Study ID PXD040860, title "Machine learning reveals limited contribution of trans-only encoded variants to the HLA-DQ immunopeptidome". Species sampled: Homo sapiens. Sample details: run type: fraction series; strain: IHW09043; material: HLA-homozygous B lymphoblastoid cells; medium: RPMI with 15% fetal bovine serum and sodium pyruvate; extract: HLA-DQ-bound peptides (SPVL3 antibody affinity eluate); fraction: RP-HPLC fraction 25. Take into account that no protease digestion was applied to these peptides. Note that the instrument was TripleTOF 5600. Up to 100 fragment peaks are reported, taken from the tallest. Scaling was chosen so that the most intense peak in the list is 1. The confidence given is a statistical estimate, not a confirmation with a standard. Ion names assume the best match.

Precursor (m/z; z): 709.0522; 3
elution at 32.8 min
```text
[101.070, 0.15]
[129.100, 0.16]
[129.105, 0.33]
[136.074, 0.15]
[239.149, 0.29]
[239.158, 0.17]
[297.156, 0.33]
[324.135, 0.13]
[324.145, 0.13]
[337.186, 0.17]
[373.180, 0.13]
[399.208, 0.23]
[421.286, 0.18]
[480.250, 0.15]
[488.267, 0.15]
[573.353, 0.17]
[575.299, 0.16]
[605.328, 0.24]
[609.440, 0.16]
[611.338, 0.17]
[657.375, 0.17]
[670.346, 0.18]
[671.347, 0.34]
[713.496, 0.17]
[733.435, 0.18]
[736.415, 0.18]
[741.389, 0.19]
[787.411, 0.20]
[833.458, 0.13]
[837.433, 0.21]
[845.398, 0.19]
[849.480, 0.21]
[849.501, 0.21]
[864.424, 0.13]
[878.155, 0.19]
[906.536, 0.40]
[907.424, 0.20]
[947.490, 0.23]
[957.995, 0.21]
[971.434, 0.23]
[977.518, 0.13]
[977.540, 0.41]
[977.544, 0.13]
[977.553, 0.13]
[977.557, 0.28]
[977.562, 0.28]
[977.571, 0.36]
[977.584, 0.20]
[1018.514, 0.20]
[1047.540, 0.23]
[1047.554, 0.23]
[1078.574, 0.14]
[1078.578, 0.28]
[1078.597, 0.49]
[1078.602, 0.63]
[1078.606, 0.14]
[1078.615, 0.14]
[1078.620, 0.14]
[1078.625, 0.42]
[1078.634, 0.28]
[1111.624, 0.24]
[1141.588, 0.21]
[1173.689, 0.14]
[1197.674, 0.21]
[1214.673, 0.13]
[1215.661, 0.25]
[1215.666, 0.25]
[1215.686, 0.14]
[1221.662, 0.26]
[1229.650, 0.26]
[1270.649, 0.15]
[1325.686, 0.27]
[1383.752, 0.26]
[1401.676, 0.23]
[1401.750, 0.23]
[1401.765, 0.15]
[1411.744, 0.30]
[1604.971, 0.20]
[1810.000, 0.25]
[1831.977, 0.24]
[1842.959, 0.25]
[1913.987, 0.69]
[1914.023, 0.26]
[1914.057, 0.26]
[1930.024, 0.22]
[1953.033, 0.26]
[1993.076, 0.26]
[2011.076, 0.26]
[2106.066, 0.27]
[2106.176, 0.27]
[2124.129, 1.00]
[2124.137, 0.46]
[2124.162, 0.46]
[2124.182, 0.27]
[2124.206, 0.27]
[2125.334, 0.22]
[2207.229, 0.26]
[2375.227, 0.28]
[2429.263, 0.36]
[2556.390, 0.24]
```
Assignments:
y5 573.353
y6 +Y 736.415
y7 +L 849.480
y9 +GA 977.540
y10 +T 1078.597
y11 +H 1215.661
y12 +W 1401.750
y16 2+ 957.995
b8 1047.554
y4-H2O 399.208
y9-H2O 2+ 480.250
y11-H2O 1197.674
y12-H2O 1383.752
imm. Q 101.070
imm. Y 136.074
Top candidate: LPAQKWWHTGALYRIGDL (strong)
Modified residues: none
Theoretical neutral mass: 2124.1269 Da
Mass error: +3.7 ppm
Backbone bonds with an ion: 8 of 17
Source protein: Amino acid transporter heavy chain SLC3A2 (SLC3A2, P08195)
Residues: 213-230
Taxon: Homo sapiens